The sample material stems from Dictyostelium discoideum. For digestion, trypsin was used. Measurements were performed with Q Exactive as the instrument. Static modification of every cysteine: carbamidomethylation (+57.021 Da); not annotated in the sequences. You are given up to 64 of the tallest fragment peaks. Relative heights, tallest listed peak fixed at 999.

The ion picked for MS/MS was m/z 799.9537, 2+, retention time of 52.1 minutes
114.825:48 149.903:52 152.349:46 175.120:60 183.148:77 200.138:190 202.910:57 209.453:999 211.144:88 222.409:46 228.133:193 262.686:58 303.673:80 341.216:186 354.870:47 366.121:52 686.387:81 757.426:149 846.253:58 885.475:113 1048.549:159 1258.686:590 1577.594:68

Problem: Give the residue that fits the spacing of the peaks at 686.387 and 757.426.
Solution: Observed 71.039, residue mass 71.037, matched to alanine (A).

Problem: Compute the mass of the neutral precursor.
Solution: 1597.893 Da = 2 × (m/z − 1.00728).

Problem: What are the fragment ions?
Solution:
175.12: y1 +R
686.39: y6
757.43: y7 +A
885.48: y8 +Q
1048.55: y9 +Y
1258.69: y11 +PL
228.13: b2 +NL
341.22: b3 +L
200.14: a2
183.15: int(LP-CO)
211.14: int(LP)

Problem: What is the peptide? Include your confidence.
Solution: NLLPLYQAVNNAIR [very strong, 99%]